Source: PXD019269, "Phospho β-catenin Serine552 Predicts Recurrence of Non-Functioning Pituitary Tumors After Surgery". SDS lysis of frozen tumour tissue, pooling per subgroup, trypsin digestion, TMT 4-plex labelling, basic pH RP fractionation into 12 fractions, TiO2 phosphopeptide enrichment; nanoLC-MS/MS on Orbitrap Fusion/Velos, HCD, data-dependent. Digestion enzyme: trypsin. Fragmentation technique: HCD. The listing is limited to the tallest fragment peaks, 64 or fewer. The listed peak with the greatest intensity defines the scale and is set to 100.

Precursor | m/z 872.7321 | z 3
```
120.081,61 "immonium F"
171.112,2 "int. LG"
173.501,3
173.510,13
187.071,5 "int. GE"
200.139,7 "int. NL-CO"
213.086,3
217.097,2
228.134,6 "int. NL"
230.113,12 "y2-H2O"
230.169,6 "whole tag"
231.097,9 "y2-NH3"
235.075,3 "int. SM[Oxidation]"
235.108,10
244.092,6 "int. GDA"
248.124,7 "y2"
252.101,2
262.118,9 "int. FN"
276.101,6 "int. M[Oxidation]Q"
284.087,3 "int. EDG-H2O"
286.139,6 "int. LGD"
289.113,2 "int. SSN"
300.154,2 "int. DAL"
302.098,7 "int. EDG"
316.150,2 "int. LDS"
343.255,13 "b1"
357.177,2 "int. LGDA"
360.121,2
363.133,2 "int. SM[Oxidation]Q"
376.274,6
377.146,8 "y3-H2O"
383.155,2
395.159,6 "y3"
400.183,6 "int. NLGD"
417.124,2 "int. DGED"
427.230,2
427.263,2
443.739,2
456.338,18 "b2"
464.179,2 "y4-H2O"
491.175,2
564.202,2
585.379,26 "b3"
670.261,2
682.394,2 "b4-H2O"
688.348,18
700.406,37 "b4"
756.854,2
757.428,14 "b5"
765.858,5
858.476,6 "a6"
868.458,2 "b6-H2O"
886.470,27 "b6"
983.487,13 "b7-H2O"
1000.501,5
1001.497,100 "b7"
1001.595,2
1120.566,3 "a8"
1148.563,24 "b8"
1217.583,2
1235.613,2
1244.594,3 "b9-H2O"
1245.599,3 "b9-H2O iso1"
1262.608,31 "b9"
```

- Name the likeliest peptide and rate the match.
  [TMT6plex]-LLEDGEDFNLGDALDSSNSM[Oxidation]QT - 0.99